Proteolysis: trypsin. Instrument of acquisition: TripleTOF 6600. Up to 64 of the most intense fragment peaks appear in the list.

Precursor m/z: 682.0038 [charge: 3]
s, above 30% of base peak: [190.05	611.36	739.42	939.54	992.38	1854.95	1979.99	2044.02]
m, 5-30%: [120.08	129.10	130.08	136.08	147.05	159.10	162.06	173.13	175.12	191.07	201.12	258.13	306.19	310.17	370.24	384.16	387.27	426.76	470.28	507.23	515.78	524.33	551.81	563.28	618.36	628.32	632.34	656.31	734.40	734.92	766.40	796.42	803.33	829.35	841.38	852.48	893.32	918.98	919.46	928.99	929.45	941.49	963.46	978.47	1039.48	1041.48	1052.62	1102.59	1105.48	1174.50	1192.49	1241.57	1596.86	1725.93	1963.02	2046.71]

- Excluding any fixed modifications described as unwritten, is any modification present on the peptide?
  Yes, list acetylation on the N-terminus, oxidation on M1 and carbamidomethylation on C5.

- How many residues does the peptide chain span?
  16 residues in total.

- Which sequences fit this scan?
  [Acetyl]-M[Oxidation]EEEC[Carbamidomethyl]RVLSIQSHVIR
Match probability: 99%

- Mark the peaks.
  {"175.12": "y1", "387.27": "y3", "524.33": "y4", "611.36": "y5", "306.19": "y5 2+", "739.42": "y6", "426.76": "y7 2+", "939.54": "y8", "470.28": "y8 2+", "1052.62": "y9", "1596.86": "y13", "1725.93": "y14", "1854.95": "y15", "190.05": "b1", "893.32": "b6", "992.38": "b7", "1105.48": "b8", "1192.49": "b9", "370.24": "y3-NH3", "918.98": "y15-H2O 2+", "919.46": "y15-NH3 2+", "1174.50": "b9-H2O", "162.06": "a1", "173.13": "int LS-CO", "201.12": "int LS"}

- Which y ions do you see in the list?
  y1, y3, y4, y5, y6, y7, y8, y9, y13, y14 and y15.

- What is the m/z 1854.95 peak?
  The peak at m/z 1854.95 is assigned to y15, which represents the last 15 residues (EEECRVLSIQSHVIR), charge 1+.